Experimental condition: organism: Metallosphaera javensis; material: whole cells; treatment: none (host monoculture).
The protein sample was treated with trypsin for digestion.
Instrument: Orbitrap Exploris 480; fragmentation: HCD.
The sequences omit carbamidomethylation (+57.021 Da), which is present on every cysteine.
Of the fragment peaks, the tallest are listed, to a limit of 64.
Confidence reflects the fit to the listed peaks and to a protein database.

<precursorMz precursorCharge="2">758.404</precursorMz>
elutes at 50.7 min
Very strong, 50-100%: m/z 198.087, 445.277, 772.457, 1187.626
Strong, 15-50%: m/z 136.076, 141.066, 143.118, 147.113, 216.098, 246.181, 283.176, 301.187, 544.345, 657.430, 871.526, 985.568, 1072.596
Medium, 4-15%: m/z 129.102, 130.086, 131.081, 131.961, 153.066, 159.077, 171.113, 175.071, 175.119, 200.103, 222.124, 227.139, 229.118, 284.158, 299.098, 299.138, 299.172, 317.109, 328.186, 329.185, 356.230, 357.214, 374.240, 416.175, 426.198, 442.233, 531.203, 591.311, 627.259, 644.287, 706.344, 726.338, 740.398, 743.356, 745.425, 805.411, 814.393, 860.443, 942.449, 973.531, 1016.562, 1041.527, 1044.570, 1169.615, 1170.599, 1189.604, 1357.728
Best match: GTGLN[+0.9840]SNVDIVAQVK (0.99)
Molecular formula: C64H110N18O24 | Calculated monoisotopic mass: 1514.7940 Da | Intensity explained: 78% | Backbone bonds with an ion: 13 of 14 | Measured neutral mass: 1514.793 Da | Order not fixed by the main ion series: G1-T2
Assigned peaks:
y(1)-18	129.102
y(1)-17	130.086
a(2)	131.081
b(2)-18	141.066
int. GL-28	143.118
y(1)	147.113
b(2)	159.077
int. GL	171.113
b(3)-18	198.087
int. AQ	200.103
b(3)	216.098
int. LN[+0.9840]	229.118
y(2)	246.181
int. N[+0.9840]SN-18	299.098
int. VAQ	299.172
a(4)	301.187
int. N[+0.9840]SN	317.109
int. VDI	328.186
b(4)	329.185
y(3)-18	356.230
y(3)-17	357.214
y(3)	374.240
int. N[+0.9840]SNV	416.175
b(5)-18	426.198
int. NVDI	442.233
y(4)	445.277
y(5)	544.345
y(6)	657.430
b(8)-18	726.338
y(7)	772.457
y(8)	871.526
y(9)	985.568
y(10)	1072.596
y(11)-18	1169.615
y(11)-17	1170.599
y(11)	1187.626
y(13)	1357.728